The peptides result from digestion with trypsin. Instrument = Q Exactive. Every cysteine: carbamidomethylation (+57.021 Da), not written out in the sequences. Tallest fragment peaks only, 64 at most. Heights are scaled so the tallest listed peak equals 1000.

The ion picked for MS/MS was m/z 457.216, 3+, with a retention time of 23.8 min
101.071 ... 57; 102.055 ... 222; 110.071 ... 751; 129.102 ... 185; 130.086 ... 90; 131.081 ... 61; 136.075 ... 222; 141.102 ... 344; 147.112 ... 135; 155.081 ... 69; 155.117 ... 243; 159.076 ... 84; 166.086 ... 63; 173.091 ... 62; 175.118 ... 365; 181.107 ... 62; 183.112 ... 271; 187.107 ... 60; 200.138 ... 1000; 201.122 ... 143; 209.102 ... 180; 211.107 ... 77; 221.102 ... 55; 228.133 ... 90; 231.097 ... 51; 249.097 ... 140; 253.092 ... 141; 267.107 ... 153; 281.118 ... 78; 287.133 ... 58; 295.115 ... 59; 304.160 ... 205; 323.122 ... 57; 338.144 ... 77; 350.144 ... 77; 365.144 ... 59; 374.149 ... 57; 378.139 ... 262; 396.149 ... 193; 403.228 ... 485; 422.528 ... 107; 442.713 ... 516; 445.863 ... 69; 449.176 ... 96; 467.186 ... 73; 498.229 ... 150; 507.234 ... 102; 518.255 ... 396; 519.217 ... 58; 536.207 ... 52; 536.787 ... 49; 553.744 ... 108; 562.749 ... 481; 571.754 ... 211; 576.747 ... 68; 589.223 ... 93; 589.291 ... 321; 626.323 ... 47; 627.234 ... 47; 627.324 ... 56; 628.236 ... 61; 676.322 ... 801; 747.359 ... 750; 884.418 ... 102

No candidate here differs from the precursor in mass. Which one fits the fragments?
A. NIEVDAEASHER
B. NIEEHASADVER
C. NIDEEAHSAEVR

B (NIEEHASADVER). Matching the b and y ions to the spectrum gives 5 for A, 12 for B and 4 for C.

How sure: 99%
Peaks accounted for: 200.14 a2 | 676.32 y6 | 110.07 Imm-H | 747.36 y7 | 442.71 y8++ | 403.23 y3 | 562.75 y10-H2O++ | 518.26 y4 | 175.12 y1 | 589.29 y5 | 378.14 internal-EEH-H2O | 102.06 Imm-E | 571.75 y10++ | 304.16 y2 | 396.15 internal-EEH | 209.10 internal-HA | 267.11 internal-EH | 498.23 y9-H2O++ | 249.10 internal-EH-H2O | 507.23 y9++ | 884.42 y8 | 228.13 b2 | 159.08 internal-AS | 338.14 internal-EHA | 211.11 b2-NH3 | 467.19 internal-EEHA | 181.11 internal-HA-CO | 131.08 internal-AS-CO | 287.13 y2-NH3